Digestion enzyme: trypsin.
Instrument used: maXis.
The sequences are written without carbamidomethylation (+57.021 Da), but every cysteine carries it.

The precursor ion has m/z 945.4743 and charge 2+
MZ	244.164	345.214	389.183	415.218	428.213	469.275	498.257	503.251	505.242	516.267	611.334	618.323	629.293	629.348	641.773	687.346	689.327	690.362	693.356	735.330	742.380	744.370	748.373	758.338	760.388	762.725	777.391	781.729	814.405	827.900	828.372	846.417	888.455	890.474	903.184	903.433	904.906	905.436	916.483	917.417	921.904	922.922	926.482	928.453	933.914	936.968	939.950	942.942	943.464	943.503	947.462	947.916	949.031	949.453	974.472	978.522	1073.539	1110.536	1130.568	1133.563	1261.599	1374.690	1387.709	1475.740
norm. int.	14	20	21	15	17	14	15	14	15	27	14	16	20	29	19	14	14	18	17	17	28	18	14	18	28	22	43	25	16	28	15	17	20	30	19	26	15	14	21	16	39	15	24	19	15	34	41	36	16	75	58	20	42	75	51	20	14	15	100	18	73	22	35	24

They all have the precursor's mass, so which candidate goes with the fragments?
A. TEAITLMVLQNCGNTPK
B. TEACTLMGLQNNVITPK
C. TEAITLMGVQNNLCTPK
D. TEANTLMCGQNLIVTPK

(C)

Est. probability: 99%
Fragment annotation:
* 1130.568 = y10
* 1261.599 = y11
* 974.472 = y8
* 936.968 = precursor-17(2+)
* 629.348 = b6
* 742.380 = b7-18
* 760.388 = b7
* 516.267 = b5
* 1475.740 = y13
* 1374.690 = y12
* 916.483 = b9
* 345.214 = y3
* 846.417 = y7
* 618.323 = y5
* 505.242 = y4
* 415.218 = b4
* 498.257 = b5-18
* 611.334 = b6-18
* 1073.539 = y9
* 244.164 = y2